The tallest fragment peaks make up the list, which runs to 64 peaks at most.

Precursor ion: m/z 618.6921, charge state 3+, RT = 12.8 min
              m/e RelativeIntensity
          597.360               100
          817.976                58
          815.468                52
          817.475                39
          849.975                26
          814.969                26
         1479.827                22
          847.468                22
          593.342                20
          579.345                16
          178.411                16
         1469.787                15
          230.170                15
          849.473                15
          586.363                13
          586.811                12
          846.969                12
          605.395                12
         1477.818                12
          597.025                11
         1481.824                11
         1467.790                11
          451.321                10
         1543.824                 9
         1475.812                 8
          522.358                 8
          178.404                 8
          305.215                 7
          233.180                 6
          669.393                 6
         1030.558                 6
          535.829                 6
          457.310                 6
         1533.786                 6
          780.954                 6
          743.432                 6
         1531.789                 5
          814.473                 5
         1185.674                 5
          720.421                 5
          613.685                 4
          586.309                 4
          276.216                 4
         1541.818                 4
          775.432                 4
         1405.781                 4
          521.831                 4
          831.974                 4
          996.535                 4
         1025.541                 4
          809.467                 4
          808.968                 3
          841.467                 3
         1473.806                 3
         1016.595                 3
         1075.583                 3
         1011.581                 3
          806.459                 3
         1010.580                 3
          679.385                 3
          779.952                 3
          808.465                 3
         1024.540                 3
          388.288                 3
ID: [TMTpro]-GK[TMTpro]FEDM[Oxidation]AK[TMTpro] (90%)
Modified residues: a TMTpro tag on the N-terminus, a TMTpro tag on K2, oxidation on M6 and a TMTpro tag on K8; Monoisotopic mass: 1853.0539 Da; Precursor mass error: +0.3 ppm; Backbone bonds with an ion: 4 of 7; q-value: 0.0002; Measured neutral mass: 1853.054 Da; Residues the ladder does not order: G1-E4
Explained peaks: precursor-CH4SO^3 = 597.360, b5^2 = 593.342, y3-CH4SO = 605.395, y1 = 451.321, y7-NH3 = 1475.812, y2 = 522.358, intact tag = 305.215, y3 = 669.393, b4^2 = 535.829, b5 = 1185.674, y4-CH4SO = 720.421, y6-CH4SO = 996.535

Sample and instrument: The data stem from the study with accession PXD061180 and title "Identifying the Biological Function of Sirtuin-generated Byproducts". Origin (species): Homo sapiens. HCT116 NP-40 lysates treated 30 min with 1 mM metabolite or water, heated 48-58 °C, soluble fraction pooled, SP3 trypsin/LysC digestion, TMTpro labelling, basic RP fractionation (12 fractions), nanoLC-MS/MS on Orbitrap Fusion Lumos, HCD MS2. Sample conditions: strain: HCT116; material: cell lysate; extract: soluble fraction after 48-58 °C heat gradient; multiplexed treatments: water control, O-acetyl-ADP-ribose, ADP-ribose, nicotinamide, NAD, AMP (1 mM each). Proteolytic enzyme: trypsin. Mass spectrometer Orbitrap Fusion Lumos, fragmentation HCD.